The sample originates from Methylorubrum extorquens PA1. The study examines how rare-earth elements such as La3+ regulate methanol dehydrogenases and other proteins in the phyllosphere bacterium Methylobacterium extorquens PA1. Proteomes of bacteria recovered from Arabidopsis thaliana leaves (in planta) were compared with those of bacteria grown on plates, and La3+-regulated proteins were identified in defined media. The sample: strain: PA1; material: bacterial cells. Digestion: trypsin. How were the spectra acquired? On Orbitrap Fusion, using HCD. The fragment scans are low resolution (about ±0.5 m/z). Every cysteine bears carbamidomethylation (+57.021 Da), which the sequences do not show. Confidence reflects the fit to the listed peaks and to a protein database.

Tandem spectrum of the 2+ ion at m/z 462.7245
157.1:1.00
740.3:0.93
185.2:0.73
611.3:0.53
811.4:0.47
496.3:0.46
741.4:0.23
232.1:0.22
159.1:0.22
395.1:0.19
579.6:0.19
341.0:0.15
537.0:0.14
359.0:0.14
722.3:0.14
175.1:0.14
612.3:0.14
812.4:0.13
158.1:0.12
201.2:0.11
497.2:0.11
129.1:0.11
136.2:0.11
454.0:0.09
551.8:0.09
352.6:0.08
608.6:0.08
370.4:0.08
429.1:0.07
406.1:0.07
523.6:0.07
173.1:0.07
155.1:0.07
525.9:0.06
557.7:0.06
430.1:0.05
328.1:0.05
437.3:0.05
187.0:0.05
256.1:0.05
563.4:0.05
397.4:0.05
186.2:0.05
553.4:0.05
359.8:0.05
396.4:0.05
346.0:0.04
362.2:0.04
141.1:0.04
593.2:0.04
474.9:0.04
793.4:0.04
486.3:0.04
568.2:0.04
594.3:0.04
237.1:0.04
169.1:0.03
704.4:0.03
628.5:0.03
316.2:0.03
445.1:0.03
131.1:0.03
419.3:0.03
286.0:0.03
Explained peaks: a2+ = 157.1, y6+ = 740.3, b2+ = 185.2, y5+ = 611.3, y7+ = 811.4, y4+ = 496.3, y6+ isotope = 741.4, y2+ = 232.1, y3+ = 395.1, y6-H2O+ or a7+ = 722.3, y1+ = 175.1, y5+ isotope = 612.3, y7+ isotope = 812.4, y4+ isotope = 497.2, imm(Y) = 136.2, p-H2O++ = 454.0, y5-H2O+ = 593.2, y7-H2O+ = 793.4
Best hit: LAEDTYGR
Match confidence: very high
PTMs: none; Bonds covered: 7 of 7; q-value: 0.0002; Measured neutral mass: 923.434 Da